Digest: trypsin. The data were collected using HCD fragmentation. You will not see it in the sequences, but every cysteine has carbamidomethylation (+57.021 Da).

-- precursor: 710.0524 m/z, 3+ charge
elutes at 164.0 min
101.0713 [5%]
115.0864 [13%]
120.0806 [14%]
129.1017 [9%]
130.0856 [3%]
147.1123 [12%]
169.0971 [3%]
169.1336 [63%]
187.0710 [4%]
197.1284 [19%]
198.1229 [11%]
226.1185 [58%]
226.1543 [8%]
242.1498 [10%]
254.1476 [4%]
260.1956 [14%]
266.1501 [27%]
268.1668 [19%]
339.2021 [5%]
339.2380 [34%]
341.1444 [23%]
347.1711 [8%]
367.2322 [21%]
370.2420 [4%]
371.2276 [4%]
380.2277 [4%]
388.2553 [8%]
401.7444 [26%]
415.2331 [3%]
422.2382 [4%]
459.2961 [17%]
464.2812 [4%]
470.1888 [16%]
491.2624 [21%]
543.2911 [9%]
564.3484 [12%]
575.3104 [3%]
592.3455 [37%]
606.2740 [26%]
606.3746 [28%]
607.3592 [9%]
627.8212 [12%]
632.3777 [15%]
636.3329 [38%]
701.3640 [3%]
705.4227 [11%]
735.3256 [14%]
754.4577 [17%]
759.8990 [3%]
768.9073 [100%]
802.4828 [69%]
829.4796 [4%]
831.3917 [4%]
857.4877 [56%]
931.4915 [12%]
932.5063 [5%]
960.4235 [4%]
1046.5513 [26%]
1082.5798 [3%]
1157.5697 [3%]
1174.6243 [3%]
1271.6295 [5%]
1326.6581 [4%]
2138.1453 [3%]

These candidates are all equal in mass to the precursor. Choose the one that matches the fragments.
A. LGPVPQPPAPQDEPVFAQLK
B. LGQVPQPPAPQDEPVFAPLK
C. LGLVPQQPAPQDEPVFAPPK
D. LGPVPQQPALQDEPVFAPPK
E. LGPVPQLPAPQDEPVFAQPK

A
Matched b and y ions: 18 for A, 2 for B, 1 for C, 6 for D and 9 for E.

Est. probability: 99%
Peak assignments: 147.1123 y_1 | 260.1956 y_2 | 388.2553 y_3 | 459.2961 y_4 | 705.4227 y_6 | 802.4828 y_7 | 401.7444 y_7^2+ | 1046.5513 y_9 | 1174.6243 y_10 | 636.3329 y_11^2+ | 768.9073 y_14^2+ | 268.1668 b_3 | 367.2322 b_4 | 464.2812 b_5 | 592.3455 b_6 | 857.4877 b_9 | 1082.5798 b_11 | 1326.6581 b_13 | 129.1017 y_1-H2O | 130.0856 y_1-NH3 | 370.2420 y_3-H2O | 371.2276 y_3-NH3 | 1157.5697 y_10-NH3 | 627.8212 y_11-NH3^2+ | 759.8990 y_14-H2O^2+ | 575.3104 b_6-NH3 | 339.2380 a_4 | 564.3484 a_6 | 169.0971 PA internal | 169.1336 PV-CO internal | 197.1284 PV internal | 198.1229 PQ-CO internal | 226.1185 PQ internal | 242.1498 QL internal | 254.1476 GPV internal | 266.1501 PPA internal | 341.1444 PQD internal | 347.1711 FAQ internal | 415.2331 PVFA internal | 422.2382 PVPQ internal | 470.1888 PQDE internal | 491.2624 PQPPA internal | 543.2911 PVFAQ internal | 101.0713 imm(Q) | 120.0806 imm(F)